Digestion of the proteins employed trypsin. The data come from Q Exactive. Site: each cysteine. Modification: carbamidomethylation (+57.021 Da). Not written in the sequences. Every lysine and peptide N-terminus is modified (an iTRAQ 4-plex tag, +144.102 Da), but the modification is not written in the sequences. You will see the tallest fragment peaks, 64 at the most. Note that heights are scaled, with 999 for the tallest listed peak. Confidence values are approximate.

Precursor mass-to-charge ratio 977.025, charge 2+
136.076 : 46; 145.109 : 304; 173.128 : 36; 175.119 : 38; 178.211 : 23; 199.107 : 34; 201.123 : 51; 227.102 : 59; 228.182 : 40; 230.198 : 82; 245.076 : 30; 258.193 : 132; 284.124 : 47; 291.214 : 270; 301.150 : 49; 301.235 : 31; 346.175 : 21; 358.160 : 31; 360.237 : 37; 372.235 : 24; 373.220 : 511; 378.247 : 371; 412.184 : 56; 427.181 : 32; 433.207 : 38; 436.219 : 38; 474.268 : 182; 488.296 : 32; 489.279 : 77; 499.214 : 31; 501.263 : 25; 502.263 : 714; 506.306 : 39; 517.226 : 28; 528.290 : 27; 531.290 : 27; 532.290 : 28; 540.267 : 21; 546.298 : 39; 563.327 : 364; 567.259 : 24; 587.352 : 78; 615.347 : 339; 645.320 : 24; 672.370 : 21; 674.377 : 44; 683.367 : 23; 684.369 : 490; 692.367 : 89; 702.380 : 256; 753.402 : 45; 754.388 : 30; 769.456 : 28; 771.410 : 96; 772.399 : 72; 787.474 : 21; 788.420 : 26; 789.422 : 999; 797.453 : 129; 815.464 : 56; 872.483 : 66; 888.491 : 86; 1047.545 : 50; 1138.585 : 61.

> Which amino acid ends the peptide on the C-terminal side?
K, that is, lysine.

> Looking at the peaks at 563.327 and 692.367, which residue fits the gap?
The gap equals 129.040 and corresponds to glutamate (E), which has a residue mass of 129.043.

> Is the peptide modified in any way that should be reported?
No modifications to list.

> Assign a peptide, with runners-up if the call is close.
IDELSLYSVPEGQSK
Estimated confidence: very high, 99%

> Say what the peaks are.
789.422: y6 | 502.263: b3 | 373.220: b2 | 684.369: b5-H2O | 378.247: y2 | 563.327: y4 | 615.347: b4 | 145.109: cleaved tag | 291.214: y1 | 702.380: b5 | 474.268: a3 | 258.193: b1 | 797.453: b6-H2O | 771.410: y6-H2O | 692.367: y5 | 888.491: y7 | 230.198: a1 | 587.352: a4 | 489.279: y3-NH3 | 772.399: y6-NH3 | 1138.585: y9 | 227.102: int PE | 412.184: int PEGQ | 815.464: b6 | 201.123: int LS | 1047.545: b8-H2O | 284.124: int PEG | 136.076: Y immonium | 506.306: y3 | 546.298: y4-NH3 | 360.237: y2-H2O | 173.128: int LS-CO | 199.107: int PE-CO | 488.296: y3-H2O | 358.160: int DEL | 499.214: int PEGQS | 245.076: int DE